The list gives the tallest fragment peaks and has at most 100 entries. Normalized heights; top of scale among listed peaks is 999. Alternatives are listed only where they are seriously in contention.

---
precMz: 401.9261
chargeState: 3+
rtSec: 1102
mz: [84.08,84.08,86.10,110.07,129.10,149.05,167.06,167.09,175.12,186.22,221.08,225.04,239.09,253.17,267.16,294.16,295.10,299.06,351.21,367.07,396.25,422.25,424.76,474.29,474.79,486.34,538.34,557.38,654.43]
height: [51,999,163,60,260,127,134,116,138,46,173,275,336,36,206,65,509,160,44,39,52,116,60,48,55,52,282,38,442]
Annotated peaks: 84.08 -> immonium K-NH3 | 86.10 -> immonium L/I | 110.07 -> immonium H | 129.10 -> b2(2+) | 175.12 -> y1 | 267.16 -> b4-NH3(2+) | 351.21 -> b6-NH3(2+) | 396.25 -> precursor-NH3(3+) | 422.25 -> internal KVH(cam) | 424.76 -> y7(2+) | 474.29 -> y8(2+) | 474.79 -> y8(2+)+i | 486.34 -> y4 | 538.34 -> y9(2+) | 557.38 -> y5 | 654.43 -> y6
Candidate sequences:
1. KKVH(cam)PAVVIR (prob. 85%)
Monoisotopic mass: 1202.7612 Da; Explained intensity: 59%; Protein match: Large ribosomal subunit protein uL14 (RPL23, P62829); Measured neutral mass: 1202.756 Da

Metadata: Species of origin: Homo sapiens. The sample: strain: THP-1; material: nuclear lysate; treatment: anti-QKI5 immunoprecipitation. Peptides were produced with trypsin as the protease. Acquisition: HCD on Q Exactive.